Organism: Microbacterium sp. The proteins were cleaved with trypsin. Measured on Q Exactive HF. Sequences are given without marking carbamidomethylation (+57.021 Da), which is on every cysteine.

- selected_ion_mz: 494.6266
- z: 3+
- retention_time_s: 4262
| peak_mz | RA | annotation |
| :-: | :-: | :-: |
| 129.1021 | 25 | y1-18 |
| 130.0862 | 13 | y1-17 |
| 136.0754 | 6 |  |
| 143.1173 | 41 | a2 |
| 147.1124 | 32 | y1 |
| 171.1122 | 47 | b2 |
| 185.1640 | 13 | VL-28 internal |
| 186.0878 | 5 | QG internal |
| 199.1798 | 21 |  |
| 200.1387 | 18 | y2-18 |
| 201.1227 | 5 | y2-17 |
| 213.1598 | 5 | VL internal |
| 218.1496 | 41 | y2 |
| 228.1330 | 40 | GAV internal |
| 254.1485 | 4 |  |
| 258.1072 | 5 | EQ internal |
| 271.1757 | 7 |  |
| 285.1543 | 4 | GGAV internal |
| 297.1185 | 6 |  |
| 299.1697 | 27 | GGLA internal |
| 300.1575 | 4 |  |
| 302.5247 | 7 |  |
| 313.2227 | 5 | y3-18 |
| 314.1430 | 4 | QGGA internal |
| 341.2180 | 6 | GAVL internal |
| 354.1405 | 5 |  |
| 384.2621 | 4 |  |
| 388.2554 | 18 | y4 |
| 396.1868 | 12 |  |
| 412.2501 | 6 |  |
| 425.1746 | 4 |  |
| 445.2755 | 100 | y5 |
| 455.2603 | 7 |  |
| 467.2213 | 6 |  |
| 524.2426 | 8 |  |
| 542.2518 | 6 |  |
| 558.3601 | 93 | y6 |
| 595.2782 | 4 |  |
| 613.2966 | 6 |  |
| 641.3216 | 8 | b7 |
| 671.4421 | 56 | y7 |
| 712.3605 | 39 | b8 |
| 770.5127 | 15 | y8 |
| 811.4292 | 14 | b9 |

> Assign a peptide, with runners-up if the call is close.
{"VAVEQGGAVLLGGLAK": "99%"}

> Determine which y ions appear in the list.
y1, y2, y4, y5, y6, y7 and y8.

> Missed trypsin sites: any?
None.

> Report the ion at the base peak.
The signal at m/z 445.2755 corresponds to y5, namely the last 5 residues (GGLAK), charge 1+.

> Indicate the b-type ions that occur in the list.
b2, b7, b8 and b9.